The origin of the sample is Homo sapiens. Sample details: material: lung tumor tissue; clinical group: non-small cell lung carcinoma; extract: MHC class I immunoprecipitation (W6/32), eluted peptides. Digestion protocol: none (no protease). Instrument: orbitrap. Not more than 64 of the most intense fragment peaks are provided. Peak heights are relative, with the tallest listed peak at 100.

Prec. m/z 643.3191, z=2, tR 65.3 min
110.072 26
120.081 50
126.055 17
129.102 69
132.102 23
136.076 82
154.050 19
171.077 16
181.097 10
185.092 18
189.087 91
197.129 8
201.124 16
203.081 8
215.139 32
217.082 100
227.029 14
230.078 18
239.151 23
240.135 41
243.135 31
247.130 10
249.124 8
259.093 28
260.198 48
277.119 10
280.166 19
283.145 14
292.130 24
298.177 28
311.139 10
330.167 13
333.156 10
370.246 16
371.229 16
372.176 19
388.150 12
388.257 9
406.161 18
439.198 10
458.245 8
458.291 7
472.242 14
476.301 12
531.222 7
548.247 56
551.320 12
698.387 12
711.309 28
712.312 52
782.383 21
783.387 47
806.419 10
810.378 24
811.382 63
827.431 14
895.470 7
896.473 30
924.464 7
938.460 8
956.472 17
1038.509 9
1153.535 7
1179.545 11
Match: SEIEEFYQKL (firm, 99%)
Modified residues: none | Mass error: -0.1 ppm | Explained intensity: 38% | Bond coverage: 8 of 9 | Protein: HCLS1-binding protein 3 (HS1BP3, Q53T59) | Position in protein: 72-81 | Order taken from the database: S1-E2
Peak annotations: {"132.102": "y1", "260.198": "y2", "388.257": "y3", "551.320": "y4", "698.387": "y5", "827.431": "y6", "956.472": "y7", "217.082": "b2", "330.167": "b3", "370.246": "y3-H2O", "371.229": "y3-NH3", "938.460": "y7-H2O", "189.087": "a2", "372.176": "internal EIE", "388.150": "internal EEF-H2O", "406.161": "internal EEF", "439.198": "internal FYQ", "120.081": "Imm-F", "136.076": "Imm-Y"}